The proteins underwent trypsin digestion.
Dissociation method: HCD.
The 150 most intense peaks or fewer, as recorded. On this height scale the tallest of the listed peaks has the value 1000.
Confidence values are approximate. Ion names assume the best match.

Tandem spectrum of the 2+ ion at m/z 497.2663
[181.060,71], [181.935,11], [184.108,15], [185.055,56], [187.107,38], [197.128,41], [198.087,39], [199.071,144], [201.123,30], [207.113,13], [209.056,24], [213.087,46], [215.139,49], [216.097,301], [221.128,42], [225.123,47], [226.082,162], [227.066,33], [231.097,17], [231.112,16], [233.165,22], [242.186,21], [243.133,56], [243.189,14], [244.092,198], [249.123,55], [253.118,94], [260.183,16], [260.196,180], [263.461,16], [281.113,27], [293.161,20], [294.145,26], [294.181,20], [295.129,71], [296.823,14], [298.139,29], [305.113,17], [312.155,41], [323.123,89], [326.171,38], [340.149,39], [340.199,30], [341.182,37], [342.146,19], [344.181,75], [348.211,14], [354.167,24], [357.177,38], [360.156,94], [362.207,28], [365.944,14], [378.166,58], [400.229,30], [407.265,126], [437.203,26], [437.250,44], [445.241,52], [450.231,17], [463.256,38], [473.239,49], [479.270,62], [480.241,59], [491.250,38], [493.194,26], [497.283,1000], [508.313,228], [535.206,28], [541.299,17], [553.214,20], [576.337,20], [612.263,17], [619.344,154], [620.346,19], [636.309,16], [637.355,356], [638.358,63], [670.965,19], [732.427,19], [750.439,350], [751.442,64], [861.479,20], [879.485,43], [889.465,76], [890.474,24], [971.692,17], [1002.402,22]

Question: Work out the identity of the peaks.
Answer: 213.087 internal ET-H2O, 215.139 internal EL-CO, 216.097 a2, 221.128 internal TF-CO, 225.123 internal EL-H2O, 226.082 b2-H2O, 227.066 b2-NH3, 231.097 internal ET, 231.112 internal TF-H2O, 242.186 y2-H2O, 243.133 internal EL, 244.092 b2, 249.123 internal TF, 260.196 y2, 326.171 internal LET-H2O, 340.149 b3-NH3, 344.181 internal LET, 357.177 b3, 360.156 internal ETF-H2O, 362.207 internal TFL, 378.166 internal ETF, 407.265 y3, 491.250 internal LETF, 508.313 y4, 619.344 y5-H2O, 620.346 y5-H2O 13C, 637.355 y5, 638.358 y5 13C, 732.427 y6-H2O, 750.439 y6, 751.442 y6 13C, 861.479 y7-H2O, 879.485 y7

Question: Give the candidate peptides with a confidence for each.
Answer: NELETFLK [0.99]